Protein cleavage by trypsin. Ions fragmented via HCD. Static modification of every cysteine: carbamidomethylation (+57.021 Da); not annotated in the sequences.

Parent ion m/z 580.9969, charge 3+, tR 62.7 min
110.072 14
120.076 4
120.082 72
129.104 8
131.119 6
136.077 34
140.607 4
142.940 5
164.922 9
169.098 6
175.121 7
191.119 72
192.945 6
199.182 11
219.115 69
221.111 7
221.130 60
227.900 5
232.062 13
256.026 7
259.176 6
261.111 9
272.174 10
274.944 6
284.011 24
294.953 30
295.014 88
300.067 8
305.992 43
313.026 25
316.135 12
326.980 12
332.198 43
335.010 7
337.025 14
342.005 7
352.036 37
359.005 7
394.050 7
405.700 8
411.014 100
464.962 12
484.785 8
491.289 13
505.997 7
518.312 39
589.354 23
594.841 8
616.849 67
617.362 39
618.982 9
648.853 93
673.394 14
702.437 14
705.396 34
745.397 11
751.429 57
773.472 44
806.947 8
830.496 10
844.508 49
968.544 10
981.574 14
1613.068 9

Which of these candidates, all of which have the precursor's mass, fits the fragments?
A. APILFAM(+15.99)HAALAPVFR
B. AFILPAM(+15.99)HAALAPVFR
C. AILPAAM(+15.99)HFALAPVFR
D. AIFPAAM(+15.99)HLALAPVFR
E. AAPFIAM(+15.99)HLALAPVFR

Select B (AFILPAM(+15.99)HAALAPVFR). Matches (b and y ions) = 9 for A, 12 for B, 5 for C, 7 for D and 6 for E.

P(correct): 0.99
Ion assignments:
648.853 y12++
120.082 Imm-F
191.119 a2+
219.115 b2+
616.849 y12-CH4SO++
844.508 y8+
773.472 y7+
332.198 b3+
518.312 y4+
705.396 y13++
589.354 y5+
110.072 Imm-H
673.394 y13-CH4SO++
981.574 y9+
702.437 y6+
491.289 y9++
316.135 internal PAM(+15.99)
175.121 y1+